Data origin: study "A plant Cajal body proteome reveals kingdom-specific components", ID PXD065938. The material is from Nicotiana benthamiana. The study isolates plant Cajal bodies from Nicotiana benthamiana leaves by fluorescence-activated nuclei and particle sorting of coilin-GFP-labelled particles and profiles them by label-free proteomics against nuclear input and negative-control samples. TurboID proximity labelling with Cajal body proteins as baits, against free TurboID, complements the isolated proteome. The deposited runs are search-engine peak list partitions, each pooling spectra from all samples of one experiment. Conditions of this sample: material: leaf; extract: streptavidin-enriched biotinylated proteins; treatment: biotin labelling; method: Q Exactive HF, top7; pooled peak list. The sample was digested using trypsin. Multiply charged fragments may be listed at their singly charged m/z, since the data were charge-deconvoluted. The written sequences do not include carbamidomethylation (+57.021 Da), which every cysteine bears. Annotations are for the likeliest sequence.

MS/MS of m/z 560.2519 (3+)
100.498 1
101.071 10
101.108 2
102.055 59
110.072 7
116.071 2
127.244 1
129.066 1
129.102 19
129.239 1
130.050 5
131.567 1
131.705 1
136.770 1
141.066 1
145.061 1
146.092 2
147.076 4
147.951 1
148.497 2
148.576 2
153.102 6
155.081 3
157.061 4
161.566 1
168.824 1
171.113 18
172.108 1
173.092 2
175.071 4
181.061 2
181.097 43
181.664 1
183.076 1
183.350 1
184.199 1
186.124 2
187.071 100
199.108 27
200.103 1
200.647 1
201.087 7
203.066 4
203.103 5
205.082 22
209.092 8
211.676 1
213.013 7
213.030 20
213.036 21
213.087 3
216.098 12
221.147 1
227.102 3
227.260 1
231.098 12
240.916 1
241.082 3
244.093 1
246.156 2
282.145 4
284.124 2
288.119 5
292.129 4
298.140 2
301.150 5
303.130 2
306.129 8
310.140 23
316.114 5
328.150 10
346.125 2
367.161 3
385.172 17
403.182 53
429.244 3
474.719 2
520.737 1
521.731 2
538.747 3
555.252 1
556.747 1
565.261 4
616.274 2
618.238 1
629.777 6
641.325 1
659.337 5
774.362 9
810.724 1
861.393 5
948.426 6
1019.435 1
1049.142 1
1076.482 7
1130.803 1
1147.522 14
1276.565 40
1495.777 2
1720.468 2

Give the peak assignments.
101.071: imm(Q), 101.108: a1, 102.055: imm(E), 147.076: internal SS-28, 157.061: internal SS-18, 171.113: internal PT-28, 172.108: internal QA-28, 173.092: internal AE-28, 175.071: internal SS, 181.097: internal PT-18, 183.076: internal AE-18, 186.124: b2, 187.071: y2-18, 199.108: internal PT, 200.103: internal QA, 201.087: internal AE, 203.066: internal DS, 203.103: internal TE-28, 205.082: y2, 209.092: internal EP-18, 213.087: internal TE-18, 216.098: internal SQ, 227.102: internal EP, 231.098: internal TE, 284.124: b3-17, 288.119: y3-18, 298.140: internal AEP, 301.150: b3, 303.130: internal SSQ, 306.129: y3, 310.140: internal EPT-18, 328.150: internal EPT, 346.125: internal TED, 385.172: y4-18, 403.182: y4, 429.244: b4, 474.719: b9^2, 538.747: b10^2, 565.261: b11-18^2, 629.777: b12-18^2, 641.325: b6-18, 659.337: b6, 774.362: b7, 861.393: b8, 948.426: b9, 1076.482: b10, 1147.522: b11, 1276.565: b12

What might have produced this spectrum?
KGDKTEDSSQAEPTEG
Confidence in the match: 99%
Close rivals: nothing close

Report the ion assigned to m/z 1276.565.
At m/z 1276.565 the ion is b12, which denotes the first 12 residues (KGDKTEDSSQAE), charge 1+.

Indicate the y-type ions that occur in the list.
y2, y3 and y4.